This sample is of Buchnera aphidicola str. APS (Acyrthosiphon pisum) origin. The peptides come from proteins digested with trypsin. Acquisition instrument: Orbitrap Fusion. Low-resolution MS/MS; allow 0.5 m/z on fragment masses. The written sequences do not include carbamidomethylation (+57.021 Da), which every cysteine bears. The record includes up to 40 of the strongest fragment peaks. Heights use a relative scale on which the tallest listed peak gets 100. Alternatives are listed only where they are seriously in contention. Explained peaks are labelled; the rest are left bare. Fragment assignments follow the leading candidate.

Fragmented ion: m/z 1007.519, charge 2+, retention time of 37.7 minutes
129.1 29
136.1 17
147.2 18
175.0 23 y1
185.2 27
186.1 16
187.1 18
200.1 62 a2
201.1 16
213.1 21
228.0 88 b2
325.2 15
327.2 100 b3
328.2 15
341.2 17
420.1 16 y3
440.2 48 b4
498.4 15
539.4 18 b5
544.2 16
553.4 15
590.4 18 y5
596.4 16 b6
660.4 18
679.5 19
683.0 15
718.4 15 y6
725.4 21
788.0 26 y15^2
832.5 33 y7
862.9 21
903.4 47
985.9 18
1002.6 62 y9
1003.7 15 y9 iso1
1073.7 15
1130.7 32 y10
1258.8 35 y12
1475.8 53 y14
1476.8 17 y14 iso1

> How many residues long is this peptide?
19 residues long.

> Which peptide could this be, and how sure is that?
NIVIVGCGAQGLNQGLNMR (near certain)